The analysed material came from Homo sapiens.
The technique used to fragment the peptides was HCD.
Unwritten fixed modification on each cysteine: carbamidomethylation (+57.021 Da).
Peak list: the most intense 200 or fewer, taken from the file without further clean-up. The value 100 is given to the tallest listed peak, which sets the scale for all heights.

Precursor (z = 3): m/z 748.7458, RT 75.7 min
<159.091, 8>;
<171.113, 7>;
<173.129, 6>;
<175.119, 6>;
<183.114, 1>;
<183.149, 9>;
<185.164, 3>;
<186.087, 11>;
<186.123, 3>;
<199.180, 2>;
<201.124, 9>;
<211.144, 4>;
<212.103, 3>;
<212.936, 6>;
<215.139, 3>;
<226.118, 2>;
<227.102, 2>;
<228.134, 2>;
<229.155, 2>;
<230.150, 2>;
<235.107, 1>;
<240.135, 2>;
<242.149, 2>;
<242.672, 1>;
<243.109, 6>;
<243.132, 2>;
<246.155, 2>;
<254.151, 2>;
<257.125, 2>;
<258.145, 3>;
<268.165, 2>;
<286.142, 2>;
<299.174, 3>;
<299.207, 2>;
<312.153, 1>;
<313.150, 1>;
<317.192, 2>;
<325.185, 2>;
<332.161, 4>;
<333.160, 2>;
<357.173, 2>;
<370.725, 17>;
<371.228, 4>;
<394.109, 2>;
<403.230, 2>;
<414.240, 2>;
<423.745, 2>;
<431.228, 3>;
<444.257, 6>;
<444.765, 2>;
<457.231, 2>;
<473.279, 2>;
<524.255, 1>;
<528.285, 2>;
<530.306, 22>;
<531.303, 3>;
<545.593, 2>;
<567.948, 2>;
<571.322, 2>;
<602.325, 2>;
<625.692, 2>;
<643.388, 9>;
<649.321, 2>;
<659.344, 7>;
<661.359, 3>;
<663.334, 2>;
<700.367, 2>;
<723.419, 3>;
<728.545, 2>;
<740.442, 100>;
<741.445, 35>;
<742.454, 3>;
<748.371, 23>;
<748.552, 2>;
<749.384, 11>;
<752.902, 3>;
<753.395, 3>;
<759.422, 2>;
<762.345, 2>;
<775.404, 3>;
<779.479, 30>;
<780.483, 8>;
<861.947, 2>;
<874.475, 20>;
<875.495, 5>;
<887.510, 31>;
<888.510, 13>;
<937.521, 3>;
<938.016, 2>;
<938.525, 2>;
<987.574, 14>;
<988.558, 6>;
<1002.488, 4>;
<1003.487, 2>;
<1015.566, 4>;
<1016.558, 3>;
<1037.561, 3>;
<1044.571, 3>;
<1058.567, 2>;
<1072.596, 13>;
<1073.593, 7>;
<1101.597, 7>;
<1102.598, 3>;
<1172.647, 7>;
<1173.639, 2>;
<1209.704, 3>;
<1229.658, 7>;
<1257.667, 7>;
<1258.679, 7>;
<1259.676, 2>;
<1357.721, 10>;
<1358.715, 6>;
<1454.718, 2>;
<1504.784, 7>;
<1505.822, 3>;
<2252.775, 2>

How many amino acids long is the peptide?
Residue count: 25.

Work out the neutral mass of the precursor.
2243.216 Da, from (m/z − 1.00728) × 3.

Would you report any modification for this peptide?
No, none.

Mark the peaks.
175.119  y1
246.155  y2
317.192  y3
473.279  y5
530.306  y6
643.388  y7
740.442  y8
370.725  y8++
887.510  y9
444.257  y9++
1015.566  y10
1072.596  y11
1257.667  y14
1058.567  y24++
661.359  b7
775.404  b9
874.475  b10
987.574  b11
1044.571  b12
1101.597  b13
1172.647  b14
1229.658  b15
1357.721  b16
1504.784  b17
752.902  b17++
723.419  y8-NH3
528.285  y11-NH3++
332.161  b3-NH3
700.367  b8-H2O
171.113  GL internal
183.149  PL-CO internal
186.087  GQ internal
211.144  PL internal
228.134  GLG internal
242.149  AGL internal
243.109  GGAG internal
257.125  AGQ internal
268.165  PLG internal
325.185  PLGG internal
371.228  y8++ 13C
741.445  y8 13C
742.454  y8 13C2
888.510  y9 13C
1073.593  y11 13C
1102.598  b13 13C
1258.679  y14 13C
1259.676  y14 13C2
1358.715  b16 13C

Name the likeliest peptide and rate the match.
KYGAAGLGGVLGGAGQFPLGGVAAR
Conf.: 0.99

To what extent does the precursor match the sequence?
Theory gives m/z 748.7464; the error is then -0.9 ppm.

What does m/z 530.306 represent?
m/z 530.306 = y6; the last 6 residues (GGVAAR), charge 1+.

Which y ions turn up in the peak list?
y1, y2, y3, y5, y6, y7, y8, y9, y10, y11, y14 and y24.

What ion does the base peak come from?
The annotation at m/z 740.442 is y8, which stands for the last 8 residues (PLGGVAAR), charge 1+.